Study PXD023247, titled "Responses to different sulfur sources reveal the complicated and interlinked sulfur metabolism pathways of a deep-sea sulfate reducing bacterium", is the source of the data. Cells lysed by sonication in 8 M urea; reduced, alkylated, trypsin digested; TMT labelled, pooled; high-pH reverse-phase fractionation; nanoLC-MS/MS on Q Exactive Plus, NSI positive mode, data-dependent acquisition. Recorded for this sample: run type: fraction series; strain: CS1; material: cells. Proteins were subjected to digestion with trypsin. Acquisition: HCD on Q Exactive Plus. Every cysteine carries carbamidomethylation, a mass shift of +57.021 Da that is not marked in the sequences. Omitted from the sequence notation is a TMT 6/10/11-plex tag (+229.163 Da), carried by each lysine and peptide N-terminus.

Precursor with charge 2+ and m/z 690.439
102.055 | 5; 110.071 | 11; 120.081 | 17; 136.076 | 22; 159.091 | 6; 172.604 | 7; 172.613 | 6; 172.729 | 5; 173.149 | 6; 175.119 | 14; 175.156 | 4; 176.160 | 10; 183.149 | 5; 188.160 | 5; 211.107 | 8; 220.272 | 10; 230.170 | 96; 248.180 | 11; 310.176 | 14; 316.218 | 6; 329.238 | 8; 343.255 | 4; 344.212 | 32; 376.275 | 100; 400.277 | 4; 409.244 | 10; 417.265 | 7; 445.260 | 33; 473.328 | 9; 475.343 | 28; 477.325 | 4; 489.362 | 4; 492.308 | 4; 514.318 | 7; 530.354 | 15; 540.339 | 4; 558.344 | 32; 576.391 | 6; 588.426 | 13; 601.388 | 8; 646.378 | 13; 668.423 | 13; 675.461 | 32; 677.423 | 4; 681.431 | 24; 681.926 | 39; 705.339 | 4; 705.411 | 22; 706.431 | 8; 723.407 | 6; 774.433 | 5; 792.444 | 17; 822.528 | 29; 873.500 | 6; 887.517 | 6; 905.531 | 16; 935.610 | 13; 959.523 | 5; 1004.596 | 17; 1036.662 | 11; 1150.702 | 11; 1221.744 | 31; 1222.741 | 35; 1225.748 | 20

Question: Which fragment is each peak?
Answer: 120.081 -> imm. F | 230.170 -> intact tag | 316.218 -> a(1) | 344.212 -> b(1) | 376.275 -> y(1) | 417.265 -> a(2) | 445.260 -> b(2) | 475.343 -> y(2) | 530.354 -> a(3) | 540.339 -> b(3)-H2O | 558.344 -> b(3) | 588.426 -> y(3) | 675.461 -> y(4) | 681.431 -> precursor-H2O++ | 681.926 -> precursor-NH3++ | 705.411 -> b(4) | 774.433 -> b(5)-H2O | 792.444 -> b(5) | 822.528 -> y(5) | 887.517 -> b(6)-H2O | 905.531 -> b(6) | 935.610 -> y(6) | 1004.596 -> b(7) | 1036.662 -> y(7)

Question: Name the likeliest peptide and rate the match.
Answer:
#1 NTLFSLVK	firm, 99%

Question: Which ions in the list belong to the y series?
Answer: y1, y2, y3, y4, y5, y6 and y7.